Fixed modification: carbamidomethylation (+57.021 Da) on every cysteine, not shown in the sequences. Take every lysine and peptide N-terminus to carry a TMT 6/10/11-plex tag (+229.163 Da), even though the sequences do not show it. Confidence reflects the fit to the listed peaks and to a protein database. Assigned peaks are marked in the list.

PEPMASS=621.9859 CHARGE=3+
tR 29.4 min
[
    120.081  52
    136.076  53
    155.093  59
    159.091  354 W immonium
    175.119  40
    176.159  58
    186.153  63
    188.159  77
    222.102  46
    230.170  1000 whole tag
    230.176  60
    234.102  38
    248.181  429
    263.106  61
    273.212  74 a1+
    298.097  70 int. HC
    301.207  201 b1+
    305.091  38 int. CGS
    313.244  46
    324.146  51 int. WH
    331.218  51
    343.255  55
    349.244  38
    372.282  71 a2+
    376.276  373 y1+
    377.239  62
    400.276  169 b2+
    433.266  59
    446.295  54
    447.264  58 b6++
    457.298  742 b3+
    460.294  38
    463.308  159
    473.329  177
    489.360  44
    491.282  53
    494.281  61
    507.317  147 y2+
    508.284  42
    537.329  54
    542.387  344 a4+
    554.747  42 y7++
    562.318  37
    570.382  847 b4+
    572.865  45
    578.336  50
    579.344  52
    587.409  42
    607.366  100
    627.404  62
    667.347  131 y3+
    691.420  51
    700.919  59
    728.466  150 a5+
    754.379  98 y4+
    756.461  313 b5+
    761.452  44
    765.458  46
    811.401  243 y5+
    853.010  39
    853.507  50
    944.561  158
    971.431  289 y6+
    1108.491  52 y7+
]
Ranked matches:
#1 AVGIWHCGSCMK | secure, 99%
Mods: only the fixed ones; Elemental formula: C75[13C]8H132N20[15N]2O20S3; Monoisotopic mass: 1862.9359 Da; Intensity explained: 67%; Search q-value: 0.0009; Neutral mass: 1862.936 Da; Residues the ladder does not order: none
Likely co-fragmented peptide: FNAKPGVIDSK (3+), giving y2+ 463.308, b2+ 491.282, b3+ 562.318, y3+ 578.336, y4+ 691.420, y7+ 944.561

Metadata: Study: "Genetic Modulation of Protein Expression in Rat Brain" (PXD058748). Species of origin: Rattus norvegicus. Experimental condition: material: whole brain. Enzymatic digestion was performed using trypsin. Acquired on Orbitrap Fusion with HCD.